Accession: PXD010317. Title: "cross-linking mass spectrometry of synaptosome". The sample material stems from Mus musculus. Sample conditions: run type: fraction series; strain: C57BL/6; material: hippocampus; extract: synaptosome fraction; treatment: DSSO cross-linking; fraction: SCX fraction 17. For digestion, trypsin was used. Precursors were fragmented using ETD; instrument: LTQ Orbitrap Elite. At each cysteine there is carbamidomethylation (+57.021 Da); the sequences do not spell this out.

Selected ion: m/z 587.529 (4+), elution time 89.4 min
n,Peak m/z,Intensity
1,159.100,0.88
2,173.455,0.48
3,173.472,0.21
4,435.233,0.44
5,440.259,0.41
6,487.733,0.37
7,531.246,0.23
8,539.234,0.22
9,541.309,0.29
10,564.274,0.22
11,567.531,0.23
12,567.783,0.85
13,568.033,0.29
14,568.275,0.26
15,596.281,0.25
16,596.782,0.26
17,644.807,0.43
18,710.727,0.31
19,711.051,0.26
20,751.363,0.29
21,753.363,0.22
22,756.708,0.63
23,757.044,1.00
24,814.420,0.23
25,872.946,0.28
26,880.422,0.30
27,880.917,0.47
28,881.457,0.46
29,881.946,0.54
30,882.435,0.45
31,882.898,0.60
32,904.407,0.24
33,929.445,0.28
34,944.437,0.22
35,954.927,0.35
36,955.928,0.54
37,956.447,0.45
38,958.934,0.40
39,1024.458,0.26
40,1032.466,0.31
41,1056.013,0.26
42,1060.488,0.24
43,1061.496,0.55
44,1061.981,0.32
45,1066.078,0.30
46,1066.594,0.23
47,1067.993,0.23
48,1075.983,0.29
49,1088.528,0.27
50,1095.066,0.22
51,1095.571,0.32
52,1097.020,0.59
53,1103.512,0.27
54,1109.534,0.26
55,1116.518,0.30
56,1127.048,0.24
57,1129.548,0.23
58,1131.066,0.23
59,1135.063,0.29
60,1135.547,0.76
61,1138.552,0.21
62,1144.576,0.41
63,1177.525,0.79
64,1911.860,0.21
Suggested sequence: TAIHTAAMDMLGGSGVENQCRK (fairly high, 90%)
Explained intensity: 15%
Bonds covered: 7 of 21
Explained peaks: 1061.496 z9, 644.807 z12^2, 440.259 c4, 487.733 z8^2, 954.927 z18^2, 541.309 c5, 929.445 c9, 904.407 z17^2, 1060.488 c10, 531.246 z9^2, 814.420 c8